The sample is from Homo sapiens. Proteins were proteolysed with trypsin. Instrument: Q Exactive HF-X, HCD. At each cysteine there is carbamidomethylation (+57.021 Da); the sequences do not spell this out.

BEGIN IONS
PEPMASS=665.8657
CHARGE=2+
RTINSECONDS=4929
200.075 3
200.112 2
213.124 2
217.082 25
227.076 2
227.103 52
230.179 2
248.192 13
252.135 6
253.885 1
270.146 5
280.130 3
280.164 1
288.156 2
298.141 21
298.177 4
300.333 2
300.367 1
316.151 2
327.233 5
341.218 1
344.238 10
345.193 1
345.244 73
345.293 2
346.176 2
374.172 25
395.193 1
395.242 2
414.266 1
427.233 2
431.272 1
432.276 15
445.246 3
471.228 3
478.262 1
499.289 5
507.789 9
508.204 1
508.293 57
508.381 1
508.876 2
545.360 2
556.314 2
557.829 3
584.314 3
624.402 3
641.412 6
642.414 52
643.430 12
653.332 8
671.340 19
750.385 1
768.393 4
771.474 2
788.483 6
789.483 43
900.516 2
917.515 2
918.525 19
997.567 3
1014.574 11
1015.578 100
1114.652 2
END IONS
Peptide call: ESVPEFPLSPPK[+4.0251], probability 0.99
Theoretical neutral mass: 1329.7118 Da
Error: +3.8 ppm
Bond coverage: 9 of 11
From protein: Stathmin (STMN1, P16949)
Location: 30-41
Protein's organism: Homo sapiens
Order not fixed by the main ion series: E1-S2, P11-K12
Peak labels: {"y2": 248.192, "y3": 345.244, "y4": 432.276, "y5": 545.360, "y6": 642.414, "y7": 789.483, "y7^2": 395.242, "y8": 918.525, "y9": 1015.578, "y9^2": 508.293, "y10": 1114.652, "y10^2": 557.829, "b2": 217.082, "b3": 316.151, "y2-H2O": 230.179, "y3-H2O": 327.233, "y4-H2O": 414.266, "y6-H2O": 624.402, "y7-H2O": 771.474, "y8-H2O": 900.516, "y9-H2O": 997.567, "y9-H2O^2": 499.289, "b3-H2O": 298.141, "b4-H2O": 395.193, "a3": 288.156, "int(PE)": 227.103, "int(PLS-H2O)": 280.164, "int(PLS)": 298.177, "int(PEF)": 374.172, "int(FPLS)": 445.246, "int(PEFP)": 471.228, "int(PEFPLS)": 671.340}